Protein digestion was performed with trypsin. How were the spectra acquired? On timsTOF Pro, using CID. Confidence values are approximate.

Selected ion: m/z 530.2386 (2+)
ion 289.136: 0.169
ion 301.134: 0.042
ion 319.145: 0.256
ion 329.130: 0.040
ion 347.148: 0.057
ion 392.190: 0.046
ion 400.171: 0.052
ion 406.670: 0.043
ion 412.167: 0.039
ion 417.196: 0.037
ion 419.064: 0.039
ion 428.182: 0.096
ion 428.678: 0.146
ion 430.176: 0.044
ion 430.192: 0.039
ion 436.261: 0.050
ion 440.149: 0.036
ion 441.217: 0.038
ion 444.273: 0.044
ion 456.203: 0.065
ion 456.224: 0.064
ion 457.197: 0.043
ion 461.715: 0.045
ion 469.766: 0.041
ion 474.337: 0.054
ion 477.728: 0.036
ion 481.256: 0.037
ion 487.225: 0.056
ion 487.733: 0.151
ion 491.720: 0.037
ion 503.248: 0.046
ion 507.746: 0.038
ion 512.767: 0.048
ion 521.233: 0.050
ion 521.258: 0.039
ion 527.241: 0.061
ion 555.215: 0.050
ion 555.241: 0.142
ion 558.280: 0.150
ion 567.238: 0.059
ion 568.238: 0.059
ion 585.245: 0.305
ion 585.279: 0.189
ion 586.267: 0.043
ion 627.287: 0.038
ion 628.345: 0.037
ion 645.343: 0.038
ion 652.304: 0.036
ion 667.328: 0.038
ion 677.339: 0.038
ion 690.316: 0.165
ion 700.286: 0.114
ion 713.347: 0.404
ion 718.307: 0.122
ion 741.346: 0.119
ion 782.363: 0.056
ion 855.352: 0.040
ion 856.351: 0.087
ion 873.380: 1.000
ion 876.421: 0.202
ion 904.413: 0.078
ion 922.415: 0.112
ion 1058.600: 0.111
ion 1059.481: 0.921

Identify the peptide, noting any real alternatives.
SVC[Carbamidomethyl]KEHYH (99%)

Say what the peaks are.
  301.134 y2-H2O
  319.145 y2
  329.130 b3-H2O
  412.167 internal EHY-H2O
  428.678 y6-NH3^2
  430.176 internal EHY
  456.203 y3
  477.728 y7-H2O^2
  555.241 internal C[Carbamidomethyl]KEH
  567.238 y4-H2O
  585.245 y4
  713.347 y5
  741.346 b6
  856.351 y6-NH3
  873.380 y6
  876.421 a7
  904.413 b7
  1059.481 precursor

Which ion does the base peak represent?
m/z 873.380 is due to y6, that is, the last 6 residues (CKEHYH), charge 1+.